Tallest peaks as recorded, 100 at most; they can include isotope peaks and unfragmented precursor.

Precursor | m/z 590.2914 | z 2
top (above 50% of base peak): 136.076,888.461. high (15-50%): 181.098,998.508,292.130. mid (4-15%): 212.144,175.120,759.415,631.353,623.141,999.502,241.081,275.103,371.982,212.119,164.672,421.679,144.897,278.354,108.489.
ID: YQEQTNQLR
Conf.: 99%
Mods: none; Molecular formula: C49H78N16O18; Theoretical neutral mass: 1178.5680 Da; Matched intensity: 70%; Backbone bonds with an ion: 4 of 8; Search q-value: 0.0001; Protein: Exodeoxyribonuclease 7 large subunit (xseA, P54521); Residues whose order the peaks leave open: Y1-Q2, T5-L8
Annotation: imm Y (136.076) | y1 (175.120) | b2-NH3 (275.103) | b2 (292.130) | y5 (631.353) | y6 (759.415) | y7 (888.461) | y8-H2O (998.508)

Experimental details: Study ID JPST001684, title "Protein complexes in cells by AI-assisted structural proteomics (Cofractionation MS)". Source organism: Bacillus subtilis subsp. subtilis str. 168. Conditions of this sample: strain: 168. Proteolysis: trypsin. Spectrometer: Q Exactive.